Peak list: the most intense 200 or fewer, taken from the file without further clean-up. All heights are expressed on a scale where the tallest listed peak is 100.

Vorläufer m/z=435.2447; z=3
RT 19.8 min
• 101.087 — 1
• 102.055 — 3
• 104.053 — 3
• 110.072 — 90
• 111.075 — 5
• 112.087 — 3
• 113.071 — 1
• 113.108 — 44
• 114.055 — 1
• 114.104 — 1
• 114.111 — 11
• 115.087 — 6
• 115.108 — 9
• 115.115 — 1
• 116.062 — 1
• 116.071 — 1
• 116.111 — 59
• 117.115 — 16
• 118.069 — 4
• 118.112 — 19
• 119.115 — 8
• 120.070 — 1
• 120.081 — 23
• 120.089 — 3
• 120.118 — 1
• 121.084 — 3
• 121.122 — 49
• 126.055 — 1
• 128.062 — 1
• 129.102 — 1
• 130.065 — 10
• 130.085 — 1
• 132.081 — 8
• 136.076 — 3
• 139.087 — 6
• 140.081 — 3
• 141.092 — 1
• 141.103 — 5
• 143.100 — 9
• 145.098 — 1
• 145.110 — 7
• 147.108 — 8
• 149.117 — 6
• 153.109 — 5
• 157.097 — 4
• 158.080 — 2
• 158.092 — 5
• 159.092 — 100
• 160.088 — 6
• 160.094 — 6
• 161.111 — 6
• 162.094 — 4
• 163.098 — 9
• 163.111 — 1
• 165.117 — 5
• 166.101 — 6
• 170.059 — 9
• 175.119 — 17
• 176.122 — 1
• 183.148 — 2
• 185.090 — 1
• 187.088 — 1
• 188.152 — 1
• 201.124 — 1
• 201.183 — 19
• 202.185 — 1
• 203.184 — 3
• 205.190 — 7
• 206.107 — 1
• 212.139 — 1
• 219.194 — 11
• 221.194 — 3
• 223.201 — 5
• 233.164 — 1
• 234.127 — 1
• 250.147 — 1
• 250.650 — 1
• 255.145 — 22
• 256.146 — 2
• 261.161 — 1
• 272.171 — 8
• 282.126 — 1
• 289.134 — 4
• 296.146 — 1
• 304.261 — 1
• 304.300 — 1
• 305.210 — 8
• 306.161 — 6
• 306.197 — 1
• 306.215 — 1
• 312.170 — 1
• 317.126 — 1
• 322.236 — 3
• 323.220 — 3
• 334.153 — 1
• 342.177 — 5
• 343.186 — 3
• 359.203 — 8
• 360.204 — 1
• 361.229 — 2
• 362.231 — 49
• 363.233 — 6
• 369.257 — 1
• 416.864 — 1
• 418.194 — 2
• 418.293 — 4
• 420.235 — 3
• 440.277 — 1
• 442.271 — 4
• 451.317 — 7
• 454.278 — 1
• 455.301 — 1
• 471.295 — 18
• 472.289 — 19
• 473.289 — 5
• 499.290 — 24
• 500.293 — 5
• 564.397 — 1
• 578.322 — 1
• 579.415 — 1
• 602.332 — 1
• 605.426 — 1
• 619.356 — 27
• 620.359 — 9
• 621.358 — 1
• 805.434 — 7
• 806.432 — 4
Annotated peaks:
* 175.119 = y1 +R
* 272.171 = y2 +P
* 359.203 = y3 +S
* 472.289 = y4 +L
* 619.356 = y5 +F
* 805.434 = y6 +W
* 362.231 = b1 +[iTRAQ8plex]-G
* 499.290 = b2 +H
* 250.147 = b2^2
* 343.186 = b3^2 +W
* 158.092 = y1-NH3
* 255.145 = y2-NH3
* 342.177 = y3-NH3
* 454.278 = y4-H2O
* 602.332 = y5-NH3
* 471.295 = a2
* 157.097 = internal SP-CO
* 185.090 = internal SP
* 201.124 = internal LS
* 233.164 = internal FL-CO
* 261.161 = internal FL
* 306.161 = internal WF-CO
* 334.153 = internal WF
* 110.072 = immonium H
* 112.087 = immonium R-NH3
* 159.092 = immonium W
* 305.210 = cleaved tag
* 113.108 = tag reporter
* 114.104 = tag reporter
* 114.111 = tag reporter
* 115.108 = tag reporter
* 115.115 = tag reporter
* 116.111 = tag reporter
* 117.115 = tag reporter
* 118.112 = tag reporter
* 119.115 = tag reporter
* 120.118 = tag reporter
* 121.122 = tag reporter
* 111.075 = immonium H M+1
* 160.094 = immonium W M+1
* 176.122 = y1 M+1
* 256.146 = y2-NH3 M+1
* 306.215 = cleaved tag M+1
* 360.204 = y3 M+1
* 363.233 = b1 M+1
* 473.289 = y4 M+1
* 500.293 = b2 M+1
* 620.359 = y5 M+1
* 621.358 = y5 M+2
* 806.432 = y6 M+1
What it could be:
  [iTRAQ8plex]-GHWFLSPR - high, 99%
Bond coverage: 7 of 7
Precursor neutral mass: 1302.712 Da

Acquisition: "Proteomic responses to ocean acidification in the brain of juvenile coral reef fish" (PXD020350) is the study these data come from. This one is from Acanthochromis polyacanthus. Recorded for this sample: material: whole brain; time: juvenile, 5 weeks old; extract: protein, tryptic peptides, SCX fractionated; mixed channels: control and elevated CO2 (short-term, long-term, inter-generational) for sensitive and tolerant parental phenotypes. The proteins had been digested by trypsin. The peptides were measured on Q Exactive HF.